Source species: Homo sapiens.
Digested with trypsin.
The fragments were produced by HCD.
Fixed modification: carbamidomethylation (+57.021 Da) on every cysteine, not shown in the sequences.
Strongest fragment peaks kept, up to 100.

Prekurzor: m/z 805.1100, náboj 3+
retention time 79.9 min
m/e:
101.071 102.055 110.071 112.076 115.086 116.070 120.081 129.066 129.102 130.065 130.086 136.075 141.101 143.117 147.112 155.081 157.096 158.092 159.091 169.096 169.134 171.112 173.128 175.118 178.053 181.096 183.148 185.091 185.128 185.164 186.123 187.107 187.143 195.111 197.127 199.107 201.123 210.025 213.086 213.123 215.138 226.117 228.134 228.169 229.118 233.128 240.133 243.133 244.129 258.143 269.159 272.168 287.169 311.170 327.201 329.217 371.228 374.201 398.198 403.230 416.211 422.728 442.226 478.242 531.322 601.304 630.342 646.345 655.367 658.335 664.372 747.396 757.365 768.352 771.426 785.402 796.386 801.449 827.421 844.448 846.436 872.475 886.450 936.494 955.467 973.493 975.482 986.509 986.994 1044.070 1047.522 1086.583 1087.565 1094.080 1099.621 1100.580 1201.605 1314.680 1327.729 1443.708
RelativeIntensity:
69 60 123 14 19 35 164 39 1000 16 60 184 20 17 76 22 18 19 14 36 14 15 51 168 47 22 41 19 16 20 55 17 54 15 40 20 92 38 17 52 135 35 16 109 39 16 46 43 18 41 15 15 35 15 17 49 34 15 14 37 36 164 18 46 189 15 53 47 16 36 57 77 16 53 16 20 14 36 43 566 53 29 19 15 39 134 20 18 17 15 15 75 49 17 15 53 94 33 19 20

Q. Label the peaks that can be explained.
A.
y7: 844.45
y4: 531.32
y1: 175.12
y7²⁺: 422.73
y8: 973.49
b2: 228.17
y10: 1201.61
y6: 747.40
y9: 1086.58
immonium E: 102.06
b12²⁺: 664.37
b3: 329.22
y5: 646.35
y8-H2O²⁺: 478.24
y7-NH3: 827.42
y8-H2O: 955.47
y3: 403.23
internal TGKE: 416.21
internal TGK: 287.17
internal KEI: 371.23
y11: 1314.68
y12: 1443.71
y1-NH3: 158.09
b12: 1327.73
internal PTDK: 442.23
y17²⁺: 986.51
b12-H2O²⁺: 655.37
b10: 1099.62
internal TGK-H2O: 269.16
y10²⁺: 601.30
y6²⁺: 374.20

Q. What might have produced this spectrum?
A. VKTLTGKEIEIDIEPTDKVER
Confidence: 99%

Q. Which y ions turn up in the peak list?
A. y1, y3, y4, y5, y6, y7, y8, y9, y10, y11, y12 and y17.

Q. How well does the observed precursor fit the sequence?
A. Against the calculated m/z of 805.1110, the error is -1.2 ppm.